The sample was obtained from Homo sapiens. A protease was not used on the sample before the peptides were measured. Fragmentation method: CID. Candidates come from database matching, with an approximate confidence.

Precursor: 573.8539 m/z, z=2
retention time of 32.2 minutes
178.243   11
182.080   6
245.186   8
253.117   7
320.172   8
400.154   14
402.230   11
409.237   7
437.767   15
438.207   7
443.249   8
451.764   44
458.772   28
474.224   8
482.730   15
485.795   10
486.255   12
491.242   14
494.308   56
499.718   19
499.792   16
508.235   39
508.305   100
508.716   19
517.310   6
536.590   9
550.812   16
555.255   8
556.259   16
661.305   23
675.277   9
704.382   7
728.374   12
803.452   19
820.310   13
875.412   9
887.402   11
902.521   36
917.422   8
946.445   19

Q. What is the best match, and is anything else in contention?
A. YRQKQVVIL - firm

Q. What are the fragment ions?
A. y2 (245.19), b2 (320.17), b5 (704.38), b6 (803.45), b6++ (402.23), b7 (902.52), b7++ (451.76), b8++ (508.31), b7-NH3++ (443.25), b8-NH3++ (499.79)

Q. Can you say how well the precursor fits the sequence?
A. Error +1.0 ppm vs. calculated m/z 573.8533.

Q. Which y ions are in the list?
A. y2.

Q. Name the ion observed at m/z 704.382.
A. It is b5 at m/z 704.382: the first 5 residues (YRQKQ), charge 1+.